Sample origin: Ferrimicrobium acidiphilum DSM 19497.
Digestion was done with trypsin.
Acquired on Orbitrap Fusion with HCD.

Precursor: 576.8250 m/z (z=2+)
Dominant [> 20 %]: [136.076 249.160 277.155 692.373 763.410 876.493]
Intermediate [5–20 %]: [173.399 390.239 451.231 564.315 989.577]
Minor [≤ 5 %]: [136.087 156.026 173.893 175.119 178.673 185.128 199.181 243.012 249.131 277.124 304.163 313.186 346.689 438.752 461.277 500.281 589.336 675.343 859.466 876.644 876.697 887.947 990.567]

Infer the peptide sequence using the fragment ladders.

The precursor has m/z 576.8250 and charge 2+, which gives a neutral mass of 1151.635 Da.

y series (read from the C-terminus; start 19.018, water plus a proton):
y1 175.119: +156.101 = R
y2 304.163: +129.044 = E
y3 451.231: +147.068 = F
y4 564.315: +113.084 = L/I
y5 692.373: +128.058 = Q
y6 763.410: +71.037 = A
y7 876.493: +113.083 = L/I
y8 989.577: +113.084 = L/I
Gap between the last y ion and the whole peptide (MH+): 163.07 = Y

b ions, from the N-terminus, starting at a proton (1.007):
b2 277.155: +276.148 = possibly L/I + Y
b3 390.239: +113.084 = L/I
b4 461.277: +71.038 = A
b5 589.336: +128.059 = Q

The matching peptide is YLLAQLFER; 1151.634 Da is its calculated mass. Caveat: nothing in these steps tells L from I.

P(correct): 99%
Fragment ions:
136.076  immonium Y
175.119  y1
185.128  internal LA
249.160  a2
277.155  b2
304.163  y2
313.186  internal LAQ
346.689  y5(2+)
390.239  b3
438.752  y7(2+)
451.231  y3
461.277  b4
564.315  y4
589.336  b5
675.343  y5-NH3
692.373  y5
763.410  y6
859.466  y7-NH3
876.493  y7
989.577  y8